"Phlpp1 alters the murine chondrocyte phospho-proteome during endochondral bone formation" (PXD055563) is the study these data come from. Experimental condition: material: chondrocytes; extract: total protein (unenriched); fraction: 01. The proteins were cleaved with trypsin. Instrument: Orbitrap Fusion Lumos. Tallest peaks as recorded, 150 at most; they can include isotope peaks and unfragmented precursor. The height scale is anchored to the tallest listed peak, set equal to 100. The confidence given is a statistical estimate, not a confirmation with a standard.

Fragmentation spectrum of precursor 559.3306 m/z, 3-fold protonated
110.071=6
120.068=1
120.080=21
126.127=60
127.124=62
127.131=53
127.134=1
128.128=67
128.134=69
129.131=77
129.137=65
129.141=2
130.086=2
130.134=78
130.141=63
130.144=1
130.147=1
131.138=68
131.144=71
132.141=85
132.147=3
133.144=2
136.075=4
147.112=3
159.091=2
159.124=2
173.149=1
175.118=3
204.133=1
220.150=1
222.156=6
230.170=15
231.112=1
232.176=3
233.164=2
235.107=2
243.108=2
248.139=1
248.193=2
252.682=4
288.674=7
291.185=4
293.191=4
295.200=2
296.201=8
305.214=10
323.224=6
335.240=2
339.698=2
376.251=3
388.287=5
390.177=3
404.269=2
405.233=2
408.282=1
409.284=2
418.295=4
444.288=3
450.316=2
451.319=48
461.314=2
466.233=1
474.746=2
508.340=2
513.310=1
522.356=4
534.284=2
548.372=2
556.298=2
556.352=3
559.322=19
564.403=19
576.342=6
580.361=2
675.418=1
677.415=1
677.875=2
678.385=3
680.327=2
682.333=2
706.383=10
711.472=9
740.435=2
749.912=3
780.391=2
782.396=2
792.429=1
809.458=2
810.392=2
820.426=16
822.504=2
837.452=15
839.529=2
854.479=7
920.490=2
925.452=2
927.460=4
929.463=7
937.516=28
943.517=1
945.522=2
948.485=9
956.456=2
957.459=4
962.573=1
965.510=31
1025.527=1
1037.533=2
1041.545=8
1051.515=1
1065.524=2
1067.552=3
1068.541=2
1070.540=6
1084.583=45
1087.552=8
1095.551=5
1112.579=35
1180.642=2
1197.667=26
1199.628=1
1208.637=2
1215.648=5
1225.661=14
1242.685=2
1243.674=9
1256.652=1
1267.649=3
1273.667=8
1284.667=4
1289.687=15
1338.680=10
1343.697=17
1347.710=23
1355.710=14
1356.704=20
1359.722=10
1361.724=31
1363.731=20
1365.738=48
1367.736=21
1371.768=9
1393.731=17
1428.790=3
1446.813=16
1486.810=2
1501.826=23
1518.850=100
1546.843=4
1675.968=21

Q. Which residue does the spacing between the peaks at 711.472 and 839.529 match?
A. The residue mass of glutamine (Q) is 128.059, which matches the gap of 128.057.

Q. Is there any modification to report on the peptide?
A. Yes, the peptide has a TMTpro tag on the N-terminus and a TMTpro tag on K8.

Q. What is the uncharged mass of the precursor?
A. 1674.970 Da, obtained as 3 × (m/z − 1.00728).

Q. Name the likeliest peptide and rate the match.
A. [+304.2071]-RDFNQFIK[+304.2071] (very high)

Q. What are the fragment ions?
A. 120.080 = imm(F), 126.127 = tag reporter, 127.124 = tag reporter, 127.131 = tag reporter, 127.134 = tag reporter, 128.128 = tag reporter, 128.134 = tag reporter, 129.131 = tag reporter, 129.137 = tag reporter, 129.141 = tag reporter, 130.134 = tag reporter, 130.141 = tag reporter, 130.144 = tag reporter, 130.147 = tag reporter, 131.138 = tag reporter, 131.144 = tag reporter, 132.141 = tag reporter, 132.147 = tag reporter, 133.144 = tag reporter, 288.674 = b2^2, 305.214 = intact tag, 390.177 = int FNQ, 451.319 = y1, 461.314 = b1, 474.746 = b5-NH3^2, 564.403 = y2, 576.342 = b2, 706.383 = b3-NH3, 711.472 = y3, 809.458 = a4, 820.426 = b4-NH3, 822.504 = y4-NH3, 837.452 = b4, 839.529 = y4, 937.516 = a5, 948.485 = b5-NH3, 965.510 = b5, 1084.583 = a6, 1095.551 = b6-NH3, 1112.579 = b6, 1197.667 = y7-H2O, 1208.637 = b7-NH3, 1225.661 = b7, 1675.968 = p

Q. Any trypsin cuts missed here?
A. 1 missed, following R1.